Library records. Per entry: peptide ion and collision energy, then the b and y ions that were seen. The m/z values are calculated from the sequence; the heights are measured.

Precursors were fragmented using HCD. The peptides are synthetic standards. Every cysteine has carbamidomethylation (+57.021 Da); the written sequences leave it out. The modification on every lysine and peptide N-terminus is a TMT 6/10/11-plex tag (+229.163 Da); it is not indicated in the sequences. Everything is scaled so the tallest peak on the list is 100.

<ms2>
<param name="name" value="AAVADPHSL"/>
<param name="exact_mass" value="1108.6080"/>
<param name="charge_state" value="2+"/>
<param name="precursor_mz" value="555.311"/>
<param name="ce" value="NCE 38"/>
<m_z>110.071 219.134 301.207 356.193 372.244 446.248 453.246 471.313 489.764 542.350 657.377 754.430</m_z>
<abundance>27 1 10 14 16 4 17 17 1 12 100 7</abundance>
<ann>"Imm-H" "y(2)" "b(1)" "y(3)" "b(2)" "b(7)++" "y(4)" "b(3)" "b(8)++" "b(4)" "b(5)" "b(6)"</ann>
</ms2>

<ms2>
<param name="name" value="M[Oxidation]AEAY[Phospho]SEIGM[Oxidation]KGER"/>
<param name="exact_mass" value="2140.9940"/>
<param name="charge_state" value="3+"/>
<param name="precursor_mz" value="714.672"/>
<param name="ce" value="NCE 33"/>
<m_z>175.119 304.162 359.724 361.183 377.206 433.242 448.243 461.753 518.295 577.285 582.816 626.332 648.322 747.847 783.365 847.887 883.405 891.352 919.927 922.498 984.448 1107.427 1220.511</m_z>
<abundance>97 14 39 24 36 17 14 67 100 25 9 8 17 3 20 4 31 7 4 8 22 24 9</abundance>
<ann>"y(1)" "y(2)" "y(4)++" "y(3)" "b(1)" "y(5)++" "b(2)" "y(6)++" "y(7)++" "b(3)" "y(8)++" "y(9)++" "b(4)" "y(10)++" "y(11)++" "y(12)++" "y(13)++" "b(5)" "b(12)++" "y(6)" "b(13)++" "b(7)" "b(8)"</ann>
</ms2>

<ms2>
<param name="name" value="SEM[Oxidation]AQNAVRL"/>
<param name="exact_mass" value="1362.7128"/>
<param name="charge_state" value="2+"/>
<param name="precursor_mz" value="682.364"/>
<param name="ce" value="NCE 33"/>
<m_z>288.203 317.202 387.271 446.245 458.309 572.352 616.816 664.317 700.410 771.447 792.376 906.419 918.483 977.456 1047.525 1076.524</m_z>
<abundance>30 51 13 96 24 17 100 29 22 50 28 13 17 23 17 18</abundance>
<ann>"y(2)" "b(1)" "y(3)" "b(2)" "y(4)" "y(5)" "b(9)++" "b(4)" "y(6)" "y(7)" "b(5)" "b(6)" "y(8)" "b(7)" "y(9)" "b(8)"</ann>
</ms2>